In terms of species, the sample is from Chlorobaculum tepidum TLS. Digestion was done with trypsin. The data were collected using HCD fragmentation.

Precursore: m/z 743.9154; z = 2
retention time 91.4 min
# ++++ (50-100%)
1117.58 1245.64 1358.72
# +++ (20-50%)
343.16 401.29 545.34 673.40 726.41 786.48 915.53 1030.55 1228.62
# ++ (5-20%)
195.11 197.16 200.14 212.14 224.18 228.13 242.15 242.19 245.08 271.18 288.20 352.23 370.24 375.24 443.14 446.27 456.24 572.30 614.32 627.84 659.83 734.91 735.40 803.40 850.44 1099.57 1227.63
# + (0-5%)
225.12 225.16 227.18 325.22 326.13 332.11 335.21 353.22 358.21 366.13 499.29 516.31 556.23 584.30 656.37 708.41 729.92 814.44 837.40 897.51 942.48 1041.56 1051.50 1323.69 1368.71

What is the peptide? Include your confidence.
KLQSDELQVASIR
Confidence: very high, 99%

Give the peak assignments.
200.14 is QV-CO internal; 224.18 is b2-H2O+; 225.16 is b2-NH3+; 228.13 is QV internal; 242.15 is LQ internal; 242.19 is b2+; 245.08 is DE internal; 271.18 is y2-NH3+; 288.20 is y2+; 332.11 is SDE internal; 352.23 is b3-H2O+; 353.22 is b3-NH3+; 358.21 is y3-NH3+; 370.24 is b3+; 375.24 is y3+; 446.27 is y4+; 545.34 is y5+; 572.30 is b5+; 614.32 is y11-H2O++; 656.37 is y6-NH3+; 673.40 is y6+; 734.91 is p-H2O++; 735.40 is p-NH3++; 786.48 is y7+; 814.44 is b7+; 897.51 is y8-H2O+; 915.53 is y8+; 1030.55 is y9+; 1041.56 is b9+; 1099.57 is y10-H2O+; 1117.58 is y10+; 1227.63 is y11-H2O+; 1228.62 is y11-NH3+; 1245.64 is y11+; 1358.72 is y12+

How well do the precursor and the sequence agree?
The calculated value is m/z 743.9148, and the resulting error is +0.8 ppm.